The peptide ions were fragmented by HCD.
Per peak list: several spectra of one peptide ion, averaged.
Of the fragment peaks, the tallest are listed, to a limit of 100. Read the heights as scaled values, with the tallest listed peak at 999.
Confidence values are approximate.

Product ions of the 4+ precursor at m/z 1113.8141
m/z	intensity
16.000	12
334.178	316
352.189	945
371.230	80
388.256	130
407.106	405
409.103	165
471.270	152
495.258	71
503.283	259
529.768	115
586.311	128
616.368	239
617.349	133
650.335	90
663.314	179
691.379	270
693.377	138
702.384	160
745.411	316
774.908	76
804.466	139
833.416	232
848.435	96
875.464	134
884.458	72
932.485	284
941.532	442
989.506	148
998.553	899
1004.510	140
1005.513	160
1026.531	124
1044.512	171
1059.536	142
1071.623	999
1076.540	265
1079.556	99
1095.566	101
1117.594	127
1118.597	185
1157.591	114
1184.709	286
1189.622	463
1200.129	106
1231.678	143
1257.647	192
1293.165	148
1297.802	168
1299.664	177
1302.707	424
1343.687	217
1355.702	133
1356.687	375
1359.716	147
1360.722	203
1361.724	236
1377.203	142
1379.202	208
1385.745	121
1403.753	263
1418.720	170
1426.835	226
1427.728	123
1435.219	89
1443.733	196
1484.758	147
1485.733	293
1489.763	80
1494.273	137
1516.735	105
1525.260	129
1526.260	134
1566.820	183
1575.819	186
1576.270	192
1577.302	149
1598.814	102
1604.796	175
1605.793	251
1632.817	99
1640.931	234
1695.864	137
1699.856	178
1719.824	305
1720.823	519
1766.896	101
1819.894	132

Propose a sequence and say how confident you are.
FRELASEVGSLLTYEATADLETEKVTIEGWN[+0.9840]GPVEIDQIK
Confidence in the match: 0.99

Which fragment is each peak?
388.256 = y3, 503.283 = y4, 616.368 = y5, 745.411 = y6, 941.532 = y8, 471.270 = y8 2+, 998.553 = y9, 1299.664 = y11, 650.335 = y11 2+, 1356.687 = y12, 1485.733 = y13, 1598.814 = y14, 1699.856 = y15, 1200.129 = y21 2+, 1257.647 = y22 2+, 1293.165 = y23 2+, 1343.687 = y24 2+, 1379.202 = y25 2+, 1443.733 = y26 2+, 1525.260 = y27 2+, 617.349 = b5, 833.416 = b7, 932.485 = b8, 989.506 = b9, 495.258 = b9 2+, 1076.540 = b10, 1189.622 = b11, 1302.707 = b12, 1403.753 = b13, 702.384 = b13 2+, 1566.820 = b14, 1695.864 = b15, 848.435 = b15 2+, 1766.896 = b16, 1377.203 = b25 2+, 1427.728 = b26 2+, 1577.302 = b29 2+, 371.230 = y3-NH3, 1095.566 = y10-H2O, 1435.219 = y26-NH3 2+, 1516.735 = y27-NH3 2+, 529.768 = b10-H2O 2+, 586.311 = b11-H2O 2+, 1385.745 = b13-H2O, 693.377 = b13-H2O 2+, 774.908 = b14-H2O 2+, 1418.720 = b26-H2O 2+, 1484.758 = precursor 3+

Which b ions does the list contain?
b5, b7, b8, b9, b10, b11, b12, b13, b14, b15, b16, b25, b26 and b29.